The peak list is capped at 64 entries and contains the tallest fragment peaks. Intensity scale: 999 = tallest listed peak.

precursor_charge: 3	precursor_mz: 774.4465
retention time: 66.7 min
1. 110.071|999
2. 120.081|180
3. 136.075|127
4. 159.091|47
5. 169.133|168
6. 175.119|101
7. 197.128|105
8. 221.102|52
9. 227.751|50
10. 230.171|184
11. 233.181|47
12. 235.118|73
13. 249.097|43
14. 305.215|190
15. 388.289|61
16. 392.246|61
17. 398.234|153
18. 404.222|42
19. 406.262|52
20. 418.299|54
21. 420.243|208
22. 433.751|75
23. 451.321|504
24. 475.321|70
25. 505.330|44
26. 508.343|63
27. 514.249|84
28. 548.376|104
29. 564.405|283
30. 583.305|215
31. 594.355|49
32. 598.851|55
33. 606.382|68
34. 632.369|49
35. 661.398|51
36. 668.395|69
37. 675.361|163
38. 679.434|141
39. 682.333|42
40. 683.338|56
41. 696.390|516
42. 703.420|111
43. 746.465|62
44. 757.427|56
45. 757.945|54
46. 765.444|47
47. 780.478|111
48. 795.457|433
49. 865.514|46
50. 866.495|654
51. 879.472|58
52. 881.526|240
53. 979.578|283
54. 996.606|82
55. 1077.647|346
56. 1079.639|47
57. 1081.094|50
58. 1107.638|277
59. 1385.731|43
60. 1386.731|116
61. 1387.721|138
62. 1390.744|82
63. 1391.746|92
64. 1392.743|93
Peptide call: [+304.2071]-DYIVALQHPVTTDIK[+304.2071]
Confidence: 0.90
Mods: a TMTpro tag on the N-terminus and a TMTpro tag on K15
Calculated mass: 2320.3288 Da
Error: -4.8 ppm
Intensity explained: 68%
Backbone bonds with an ion: 13 of 14
Protein: Bifunctional UDP-N-acetylglucosamine 2-epimerase/N-acetylmannosamine kinase (GNE, Q9Y223)
Precursor neutral mass: 2320.318 Da
Matched peaks: y1 (451.321), y2 (564.405), y3 (679.434), y4 (780.478), y5 (881.526), y7 (1077.647), b1 (420.243), b2 (583.305), b3 (696.390), b4 (795.457), b5 (866.495), b6 (979.578), b7 (1107.638), b13^2 (879.472), y8-H2O^2 (598.851), a1 (392.246), a3 (668.395), a7 (1079.639), internal PV-CO (169.133), internal PV (197.128), internal HP (235.118), internal PVTTD (514.249), imm(H) (110.071), imm(Y) (136.075), tag ion (305.215)

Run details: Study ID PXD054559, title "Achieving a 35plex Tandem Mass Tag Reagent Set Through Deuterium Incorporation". organism=Homo sapiens. Sample conditions: material: cells. Digestion: trypsin. The fragmentation method was HCD.